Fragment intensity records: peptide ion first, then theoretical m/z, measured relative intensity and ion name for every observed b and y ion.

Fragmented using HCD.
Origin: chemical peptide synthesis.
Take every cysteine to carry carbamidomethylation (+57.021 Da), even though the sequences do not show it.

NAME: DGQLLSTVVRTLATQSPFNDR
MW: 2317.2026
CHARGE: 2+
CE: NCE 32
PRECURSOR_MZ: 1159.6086
|Peak|m/z|Intensität|Zuordnung|
|---:|---:|---:|---:|
|1|175.1190|32|y(1)|
|2|301.1143|10|b(3)|
|3|404.1888|2|y(3)|
|4|414.1983|5|b(4)|
|5|527.2824|4|b(5)|
|6|648.3100|6|y(5)|
|7|703.3628|2|y(12)++|
|8|735.3420|5|y(6)|
|9|752.8970|1|y(13)++|
|10|852.9550|2|y(15)++|
|11|863.4006|3|y(7)|
|12|896.4710|2|y(16)++|
|13|953.0131|2|y(17)++|
|14|964.4483|4|y(8)|
|15|1035.4854|4|y(9)|
|16|1069.6000|2|b(10)|
|17|1102.0951|100|y(20)++|
|18|1148.5695|4|y(10)|
|19|1249.6172|5|y(11)|
|20|1283.7318|2|b(12)|
|21|1354.7689|2|b(13)|
|22|1455.8165|2|b(14)|
|23|1583.8751|3|b(15)|
|24|1670.9072|4|b(16)|

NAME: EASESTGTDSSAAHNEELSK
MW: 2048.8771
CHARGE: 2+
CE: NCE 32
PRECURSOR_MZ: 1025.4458
|Peak|m/z|Intensität|Zuordnung|
|---:|---:|---:|---:|
|1|201.0870|14|b(2)|
|2|234.1448|60|y(2)|
|3|288.1190|26|b(3)|
|4|476.2715|32|y(4)|
|5|605.3141|30|y(5)|
|6|719.3570|54|y(6)|
|7|773.8526|47|y(15)++|
|8|856.4159|53|y(7)|
|9|925.4059|41|y(18)++|
|10|1172.5542|51|y(11)|
|11|1287.5812|28|y(12)|
|12|1445.6503|100|y(14)|
|13|1546.6980|38|y(15)|
|14|1633.7300|49|y(16)|
|15|1703.6627|31|b(17)|

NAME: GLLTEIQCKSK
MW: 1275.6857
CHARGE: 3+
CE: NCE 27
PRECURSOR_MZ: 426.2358
|Peak|m/z|Intensität|Zuordnung|
|---:|---:|---:|---:|
|1|147.1128|6|y(1)|
|2|171.1128|30|b(2)|
|3|234.1448|7|y(2)|
|4|284.1969|4|b(3)|
|5|362.2398|8|y(3)|
|6|382.2102|14|y(6)++|
|7|446.7315|18|y(7)++|
|8|497.2553|100|y(8)++|
|9|522.2704|16|y(4)|
|10|553.7974|96|y(9)++|
|11|565.7974|29|b(10)++|
|12|610.3394|4|y(10)++|
|13|650.3290|23|y(5)|
|14|763.4131|49|y(6)|
|15|892.4557|25|y(7)|
|16|993.5034|11|y(8)|

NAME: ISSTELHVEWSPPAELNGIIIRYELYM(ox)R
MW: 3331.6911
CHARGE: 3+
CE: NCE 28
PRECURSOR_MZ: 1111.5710
|Peak|m/z|Intensität|Zuordnung|
|---:|---:|---:|---:|
|1|175.1190|42|y(1)|
|2|201.1234|11|b(2)|
|3|243.1125|8|y(3)++|
|4|518.2457|28|b(5)|
|5|631.3297|16|b(6)|
|6|721.8948|13|y(11)++|
|7|732.3619|9|b(13)++|
|8|768.3887|100|b(7)|
|9|835.4584|15|y(13)++|
|10|867.4570|84|b(8)|
|11|890.4077|8|y(6)|
|12|996.4996|53|b(9)|
|13|1032.5510|83|y(17)++|
|14|1046.5088|6|y(7)|
|15|1076.0670|43|y(18)++|
|16|1087.5601|9|b(20)++|
|17|1169.1067|44|y(19)++|
|18|1182.5790|22|b(10)|
|19|1233.6279|58|y(20)++|
|20|1269.6110|27|b(11)|
|21|1283.1621|38|y(21)++|
|22|1351.6917|20|y(22)++|
|23|1368.2056|7|b(24)++|
|24|1566.7948|6|y(26)++|

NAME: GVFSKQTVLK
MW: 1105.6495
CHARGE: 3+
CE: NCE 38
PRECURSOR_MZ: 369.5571
|Peak|m/z|Intensität|Zuordnung|
|---:|---:|---:|---:|
|1|147.1128|100|y(1)|
|2|157.0972|21|b(2)|
|3|260.1969|65|y(2)|
|4|358.7369|3|y(6)++|
|5|359.2653|8|y(3)|
|6|402.2529|3|y(7)++|
|7|460.3130|17|y(4)|
|8|588.3715|17|y(5)|
|9|716.4665|8|y(6)|
|10|803.4985|10|y(7)|

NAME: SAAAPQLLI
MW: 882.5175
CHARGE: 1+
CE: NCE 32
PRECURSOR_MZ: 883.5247
|Peak|m/z|Intensität|Zuordnung|
|---:|---:|---:|---:|
|1|159.0764|19|b(2)|
|2|230.1135|81|b(3)|
|3|245.1860|7|y(2)|
|4|301.1506|48|b(4)|
|5|358.2700|5|y(3)|
|6|398.2034|7|b(5)|
|7|486.3286|7|y(4)|
|8|526.2620|20|b(6)|
|9|583.3813|100|y(5)|
|10|639.3461|35|b(7)|
|11|654.4185|6|y(6)|
|12|752.4301|10|b(8)|